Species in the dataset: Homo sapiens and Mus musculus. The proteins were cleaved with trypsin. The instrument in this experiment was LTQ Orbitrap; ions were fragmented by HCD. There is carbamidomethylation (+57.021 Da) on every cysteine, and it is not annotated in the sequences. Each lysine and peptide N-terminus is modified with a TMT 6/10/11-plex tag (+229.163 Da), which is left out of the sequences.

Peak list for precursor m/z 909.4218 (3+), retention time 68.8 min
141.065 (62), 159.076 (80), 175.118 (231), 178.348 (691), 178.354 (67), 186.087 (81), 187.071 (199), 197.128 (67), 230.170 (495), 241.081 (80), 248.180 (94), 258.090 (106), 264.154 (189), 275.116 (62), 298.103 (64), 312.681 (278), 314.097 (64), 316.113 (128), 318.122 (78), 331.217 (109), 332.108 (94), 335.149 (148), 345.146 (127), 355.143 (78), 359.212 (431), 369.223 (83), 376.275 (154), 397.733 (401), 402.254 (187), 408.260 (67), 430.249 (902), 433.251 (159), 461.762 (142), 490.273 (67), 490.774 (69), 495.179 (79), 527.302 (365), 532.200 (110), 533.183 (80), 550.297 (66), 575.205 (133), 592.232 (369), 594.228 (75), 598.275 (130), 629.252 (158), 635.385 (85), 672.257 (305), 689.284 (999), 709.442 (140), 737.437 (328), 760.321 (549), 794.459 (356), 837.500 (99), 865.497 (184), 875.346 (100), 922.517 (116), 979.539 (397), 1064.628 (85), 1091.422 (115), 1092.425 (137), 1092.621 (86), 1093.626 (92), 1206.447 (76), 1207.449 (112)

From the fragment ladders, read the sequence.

For the precursor at m/z 909.4218 in charge state 3+, the neutral mass is 2725.244 Da.

From a start of water plus a proton (19.018), the y ions read from the C-terminal end:
y1 175.118: +156.100 = R
y2 335.149: +160.031 = C(+57.02)
y3 495.179: +160.030 = C(+57.02)
y4 592.232: +97.053 = P
y5 689.284: +97.052 = P
y6 760.321: +71.037 = A
y7 875.346: +115.025 = D
y9 1091.422: +216.076 = a gap, perhaps D + T, or E + S
y10 1206.447: +115.025 = D
How far from the last y ion to MH+? 1519.80 = an unassigned stretch

The b series is read from the N-terminus and starts from a proton (1.007):
b1 359.212: +358.205 = E with the terminal +229.16
b2 430.249: +71.037 = A
b3 527.302: +97.053 = P
b5 737.437: +210.135 = a gap, perhaps L/I + P
b6 794.459: +57.022 = G
b7 865.497: +71.038 = A
b8 922.517: +57.020 = G
b9 979.539: +57.022 = G
b10 1092.621: +113.082 = L/I

b 1092.621 plus y 1206.447 differs from the neutral mass plus two protons by 428.19 = an unassigned stretch

Putting the steps together: EAP[gap 210.135]GAGGL[gap 428.19]D[gap 216.076]DAPPCCR. This is not a full sequence. L is written for L/I.

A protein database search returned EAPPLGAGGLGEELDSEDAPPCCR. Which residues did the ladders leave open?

210.135 = PL (calculated 210.137)
428.19 = GEEL (calculated 428.191)
216.076 = SE (calculated 216.075)
The peptide's calculated mass is 2725.253 Da.

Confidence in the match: 99%
Annotation: {"y1": 175.12, "y2": 335.15, "y3": 495.18, "y4": 592.23, "y5": 689.28, "y5^2": 345.15, "y6": 760.32, "y7": 875.35, "y9": 1091.42, "y10": 1206.45, "b1": 359.21, "b2": 430.25, "b3": 527.30, "b5": 737.44, "b6": 794.46, "b7": 865.50, "b8": 922.52, "b9": 979.54, "b10": 1092.62, "y2-NH3": 318.12, "y4-NH3": 575.21, "y5-NH3": 672.26, "a1": 331.22, "a2": 402.25, "a5": 709.44, "a7": 837.50, "a10": 1064.63, "int GE-CO": 159.08, "int GAG": 186.09, "int GE": 187.07, "int PC": 258.09, "int GEE-H2O": 298.10, "int DSE-H2O": 314.10, "int GEE": 316.11, "int DSE": 332.11, "int PPC": 355.14, "intact tag": 230.17, "y9 isotope": 1092.43, "b10 isotope": 1093.63, "y10 isotope": 1207.45}